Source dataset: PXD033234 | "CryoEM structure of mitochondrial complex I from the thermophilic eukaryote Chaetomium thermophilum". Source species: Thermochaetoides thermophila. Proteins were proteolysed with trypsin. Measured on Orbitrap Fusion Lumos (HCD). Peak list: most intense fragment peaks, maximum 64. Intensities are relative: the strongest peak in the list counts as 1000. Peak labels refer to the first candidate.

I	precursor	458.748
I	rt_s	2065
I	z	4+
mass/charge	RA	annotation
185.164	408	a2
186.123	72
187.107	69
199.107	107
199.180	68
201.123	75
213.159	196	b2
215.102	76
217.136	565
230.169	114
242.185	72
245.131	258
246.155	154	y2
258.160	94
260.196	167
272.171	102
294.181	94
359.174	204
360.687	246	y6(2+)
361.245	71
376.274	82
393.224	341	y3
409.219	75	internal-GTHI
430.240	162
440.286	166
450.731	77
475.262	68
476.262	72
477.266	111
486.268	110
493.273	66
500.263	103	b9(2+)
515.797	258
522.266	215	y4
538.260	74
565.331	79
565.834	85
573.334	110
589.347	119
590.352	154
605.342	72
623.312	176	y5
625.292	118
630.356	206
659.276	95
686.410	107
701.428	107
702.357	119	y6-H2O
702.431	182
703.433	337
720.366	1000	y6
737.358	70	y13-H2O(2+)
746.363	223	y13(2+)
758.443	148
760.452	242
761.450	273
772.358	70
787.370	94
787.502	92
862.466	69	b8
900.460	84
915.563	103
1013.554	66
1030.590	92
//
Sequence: VLKSFEGTHIPTEFAR
Estimated probability: 0.99
Modified residues: none; Molecular formula: C84H130N22O24; Intensity explained: 34%; Bond coverage: 9 of 15; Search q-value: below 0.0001; Source protein: Mitochondrial import inner membrane translocase subunit TIM50 (CTHT_0074700, G0SI68); Protein positions: 383-398; Measured neutral mass: 1830.963 Da